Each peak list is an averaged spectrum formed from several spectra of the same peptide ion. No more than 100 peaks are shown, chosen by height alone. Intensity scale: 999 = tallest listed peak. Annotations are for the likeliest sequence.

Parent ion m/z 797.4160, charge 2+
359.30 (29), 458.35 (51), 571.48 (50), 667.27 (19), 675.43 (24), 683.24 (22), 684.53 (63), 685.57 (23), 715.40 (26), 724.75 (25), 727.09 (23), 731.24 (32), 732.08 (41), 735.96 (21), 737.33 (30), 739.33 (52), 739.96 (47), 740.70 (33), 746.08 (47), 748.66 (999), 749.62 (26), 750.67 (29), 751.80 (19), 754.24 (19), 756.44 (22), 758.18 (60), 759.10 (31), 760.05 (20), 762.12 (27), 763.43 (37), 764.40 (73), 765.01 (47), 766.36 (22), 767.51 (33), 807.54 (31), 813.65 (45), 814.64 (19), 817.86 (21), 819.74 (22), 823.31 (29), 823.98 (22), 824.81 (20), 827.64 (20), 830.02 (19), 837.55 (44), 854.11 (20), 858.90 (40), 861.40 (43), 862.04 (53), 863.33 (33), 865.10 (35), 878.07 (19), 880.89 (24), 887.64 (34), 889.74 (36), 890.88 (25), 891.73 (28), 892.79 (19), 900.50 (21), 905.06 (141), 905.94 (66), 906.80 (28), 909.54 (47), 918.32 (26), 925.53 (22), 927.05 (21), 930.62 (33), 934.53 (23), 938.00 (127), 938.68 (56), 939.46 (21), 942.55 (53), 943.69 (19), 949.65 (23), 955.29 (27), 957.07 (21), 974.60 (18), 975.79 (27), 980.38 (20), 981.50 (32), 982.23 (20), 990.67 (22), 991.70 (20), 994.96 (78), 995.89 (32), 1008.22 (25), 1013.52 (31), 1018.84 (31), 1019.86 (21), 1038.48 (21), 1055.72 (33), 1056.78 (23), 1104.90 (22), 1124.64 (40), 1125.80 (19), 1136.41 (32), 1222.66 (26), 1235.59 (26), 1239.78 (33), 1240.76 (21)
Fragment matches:
ion	m/z
y3 +AIR	359.30
y4 +V	458.35
y5 +I	571.48
y7 +EL	813.65
y8 +E	942.55
y9 +L	1055.72
y10 +S[+79.9663]	1222.66
b10	1235.59
y10-H3PO4	1124.64
y11-H3PO4	1239.78
b6-H2O	763.43
b6-NH3	764.40
precursor-H3PO4^2+	748.66
y7 13C	814.64
y8 13C	943.69
y9 13C	1056.78
y10-H3PO4 13C	1125.80
y11-H3PO4 13C	1240.76
Ranking:
1. KQDS[+79.9663]LEELIVAIR (almost certain)
Mods: phosphorylation on S4; Molecular formula: C66H117N18O25P; Monoisotopic mass: 1592.8175 Da; Intensity explained: 37%; Backbone bonds with an ion: 7 of 12; Residues the ladder does not order: K1-D3, E7-L8, A11-R13

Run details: Derived from Plasmodium falciparum. Fragment ions were generated by CID. MS2 resolution: low (0.5 m/z tolerance).